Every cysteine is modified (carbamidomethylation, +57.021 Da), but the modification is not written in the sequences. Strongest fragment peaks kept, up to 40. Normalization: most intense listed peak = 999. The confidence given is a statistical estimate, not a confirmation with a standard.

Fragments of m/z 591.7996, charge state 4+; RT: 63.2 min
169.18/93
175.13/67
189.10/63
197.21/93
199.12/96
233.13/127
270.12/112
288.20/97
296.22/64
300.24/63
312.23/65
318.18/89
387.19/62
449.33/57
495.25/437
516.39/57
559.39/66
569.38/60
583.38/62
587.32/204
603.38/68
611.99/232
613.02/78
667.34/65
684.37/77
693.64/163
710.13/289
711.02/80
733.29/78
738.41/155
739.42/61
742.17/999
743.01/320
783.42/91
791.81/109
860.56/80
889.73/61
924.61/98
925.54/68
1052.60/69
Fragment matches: y1 +R at 175.13, y2 +H at 312.23, y3 +H at 449.33, y5 +AM(+15.99) at 667.34, y6 +A at 738.41, y8 +SV at 924.61, y9 +Q at 1052.60, y10++ +L at 583.38, y11++ +G at 611.99, y12++ +Y at 693.64, y13++ +P at 742.17, y13+++ at 495.25, y14++ +V at 791.81, y16++ +PV at 889.73, b3 +DTA at 288.20, b4 +V at 387.19, b5 +E at 516.39, b6 +A at 587.32, b7 +P at 684.37, b8 +V at 783.42, b2-H2O at 199.12, b3-H2O at 270.12, b6-H2O at 569.38, a2 at 189.10, a6 at 559.39, y6 isotope at 739.42, y8 isotope at 925.54
Proposed peptide: DTAVEAPVVPYGLQSVAAM(+15.99)HHR [99%]
Share of listed intensity explained: 71%
Cleavages seen: 17 of 21
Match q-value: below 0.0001
Species: Toxoplasma gondii
Neutral mass: 2363.169 Da

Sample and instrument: The sample is from Toxoplasma gondii. Digested with trypsin. The mass spectrometer used for acquisition was Orbitrap Eclipse. MS2 resolution: low (0.5 m/z tolerance).